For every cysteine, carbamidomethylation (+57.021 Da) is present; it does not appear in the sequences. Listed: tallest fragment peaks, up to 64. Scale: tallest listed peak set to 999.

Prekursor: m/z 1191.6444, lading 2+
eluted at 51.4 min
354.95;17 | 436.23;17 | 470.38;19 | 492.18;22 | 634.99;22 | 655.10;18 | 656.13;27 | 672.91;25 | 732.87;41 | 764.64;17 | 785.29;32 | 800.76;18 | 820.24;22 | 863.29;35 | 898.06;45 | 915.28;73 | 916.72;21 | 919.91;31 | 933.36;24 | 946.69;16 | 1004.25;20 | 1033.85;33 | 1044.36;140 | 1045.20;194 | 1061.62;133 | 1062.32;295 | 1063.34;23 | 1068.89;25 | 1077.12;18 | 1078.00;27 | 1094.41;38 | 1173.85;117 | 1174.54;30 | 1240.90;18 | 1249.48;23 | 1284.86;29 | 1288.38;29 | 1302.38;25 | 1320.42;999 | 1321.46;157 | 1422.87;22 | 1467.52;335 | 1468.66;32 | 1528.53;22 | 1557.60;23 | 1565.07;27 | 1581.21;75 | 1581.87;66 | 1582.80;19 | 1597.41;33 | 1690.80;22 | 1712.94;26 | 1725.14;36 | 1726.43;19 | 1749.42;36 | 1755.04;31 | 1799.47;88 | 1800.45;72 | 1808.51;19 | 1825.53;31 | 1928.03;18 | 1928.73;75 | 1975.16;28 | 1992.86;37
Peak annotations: 656.13: y(6), 785.29: y(7) +E, 1094.41: y(10) +PVI, 1320.42: y(12) +PE, 1467.52: y(13) +F, 1799.47: y(16) +SMN, 1928.73: y(17) +E, 1078.00: y(19)^2 +IL, 915.28: b(8), 1062.32: b(9) +F, 1288.38: b(11) +PE, 1597.41: b(14) +PVI, 1825.53: b(16) +EV, 354.95: y(3)-H2O, 1302.38: y(12)-H2O, 1068.89: y(19)-H2O^2, 1044.36: b(9)-H2O, 1045.20: b(9)-NH3, 1992.86: b(18)-NH3, 1063.34: b(9) M+1, 1321.46: y(12) M+1, 1468.66: y(13) M+1, 1800.45: y(16) M+1
Ranked matches:
#1 QVILESMNFPEPVIEVAIEPK, secure, 99%
Modified residues: none; Chemical formula: C109H176N24O33S; Calculated monoisotopic mass: 2381.2552 Da; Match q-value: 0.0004; Source protein: Elongation factor G (fusA, A0A2T5IP98); Residues: 395-415; Taxon: Trichococcus patagoniensis; Precursor neutral mass: 2381.274 Da

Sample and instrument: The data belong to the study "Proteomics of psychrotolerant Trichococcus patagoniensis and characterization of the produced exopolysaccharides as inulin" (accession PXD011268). Organism of origin: Trichococcus patagoniensis. Conditions of this sample: strain: DSM 18806T; material: cells; treatment: growth at 30 °C; extract: French press lysate, in-gel tryptic digest; fraction: gel slice a. Digested with trypsin. Spectra were acquired by CID fragmentation; the instrument was LTQ Orbitrap. Expect fragment mass errors of up to 0.5 m/z.